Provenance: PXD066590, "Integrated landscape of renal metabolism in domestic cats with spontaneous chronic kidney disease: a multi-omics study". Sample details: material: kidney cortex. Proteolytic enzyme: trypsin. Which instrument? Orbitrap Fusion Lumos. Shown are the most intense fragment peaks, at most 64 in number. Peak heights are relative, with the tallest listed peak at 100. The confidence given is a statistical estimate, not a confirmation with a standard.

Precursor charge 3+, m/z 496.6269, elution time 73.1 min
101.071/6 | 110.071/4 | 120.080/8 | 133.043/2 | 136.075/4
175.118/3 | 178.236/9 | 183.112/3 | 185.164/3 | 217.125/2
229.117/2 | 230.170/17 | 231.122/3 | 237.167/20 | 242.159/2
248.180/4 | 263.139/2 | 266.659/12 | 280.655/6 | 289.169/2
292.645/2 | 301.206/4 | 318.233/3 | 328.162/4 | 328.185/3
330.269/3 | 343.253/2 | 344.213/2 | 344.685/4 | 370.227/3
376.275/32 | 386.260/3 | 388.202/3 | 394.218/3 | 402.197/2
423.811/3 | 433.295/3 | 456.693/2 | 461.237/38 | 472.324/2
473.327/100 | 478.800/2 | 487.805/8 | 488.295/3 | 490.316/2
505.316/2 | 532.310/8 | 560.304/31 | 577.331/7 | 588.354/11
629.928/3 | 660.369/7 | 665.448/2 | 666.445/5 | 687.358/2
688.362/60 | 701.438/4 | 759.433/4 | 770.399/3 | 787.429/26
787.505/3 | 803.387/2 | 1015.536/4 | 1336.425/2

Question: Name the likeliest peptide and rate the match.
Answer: (+229.16)-AC(+57.02)VQVLDPK(+229.16) (0.99)

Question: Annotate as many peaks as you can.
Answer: 101.071 Imm-Q, 133.043 Imm-C(cam), 229.117 internal LD, 230.170 whole tag, 237.167 y2++, 301.206 b1, 328.185 internal VLD, 376.275 y1, 461.237 b2, 473.327 y2, 505.316 y7-H2O++, 532.310 a3, 560.304 b3, 588.354 y3, 660.369 a4, 688.362 b4, 701.438 y4, 759.433 a5, 770.399 b5-NH3, 787.429 b5, 1015.536 b7

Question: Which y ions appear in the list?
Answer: y1, y2, y3 and y4.

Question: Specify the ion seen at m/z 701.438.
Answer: The peak at m/z 701.438 is assigned to y4, which represents the last 4 residues (LDPK), charge 1+.